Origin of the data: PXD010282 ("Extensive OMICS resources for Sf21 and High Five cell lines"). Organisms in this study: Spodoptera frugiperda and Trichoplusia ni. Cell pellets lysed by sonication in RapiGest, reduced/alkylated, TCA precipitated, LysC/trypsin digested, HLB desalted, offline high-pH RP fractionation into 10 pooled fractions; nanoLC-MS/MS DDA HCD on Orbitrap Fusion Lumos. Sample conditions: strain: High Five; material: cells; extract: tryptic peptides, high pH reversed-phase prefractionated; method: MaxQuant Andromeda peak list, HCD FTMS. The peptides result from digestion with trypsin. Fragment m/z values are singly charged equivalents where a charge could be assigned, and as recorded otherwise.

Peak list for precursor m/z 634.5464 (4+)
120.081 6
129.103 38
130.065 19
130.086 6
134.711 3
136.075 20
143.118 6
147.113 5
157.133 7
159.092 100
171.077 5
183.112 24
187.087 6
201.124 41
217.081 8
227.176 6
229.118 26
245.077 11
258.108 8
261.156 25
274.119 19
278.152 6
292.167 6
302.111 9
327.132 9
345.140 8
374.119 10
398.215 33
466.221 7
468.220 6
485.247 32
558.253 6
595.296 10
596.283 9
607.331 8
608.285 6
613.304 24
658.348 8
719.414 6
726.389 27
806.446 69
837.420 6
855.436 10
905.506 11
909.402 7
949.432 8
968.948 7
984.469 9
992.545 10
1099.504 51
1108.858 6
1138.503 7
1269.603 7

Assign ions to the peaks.
y1 (147.113) | y2 (261.156) | y3 (398.215) | y4 (485.247) | y5 (613.304) | y6 (726.389) | y7 (855.436) | y8 (984.469) | y9 (1099.504) | y11 (1269.603) | b2 (229.118) | y1-H2O (129.103) | y1-NH3 (130.086) | y4-NH3 (468.220) | y5-H2O (595.296) | y5-NH3 (596.283) | y7-H2O (837.420) | a2 (201.124) | DE-CO internal (217.081) | DE internal (245.077) | WS internal (274.119) | YK internal (292.167) | DW internal (302.111) | DEE internal (374.119) | imm Y (136.075) | imm W (159.092)

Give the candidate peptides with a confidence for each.
1. LDWSTYKQDEGIDEEIQSHNK, probability 99%

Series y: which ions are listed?
y1, y2, y3, y4, y5, y6, y7, y8, y9 and y11.

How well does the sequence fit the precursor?
Computed m/z 634.5463, giving +0.1 ppm error.

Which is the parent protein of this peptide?
Nucleolar GTP-binding protein 2 (LOC113501444, A0A7E5WCK4, Trichoplusia ni), residues 875 to 895.

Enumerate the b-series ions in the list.
b2.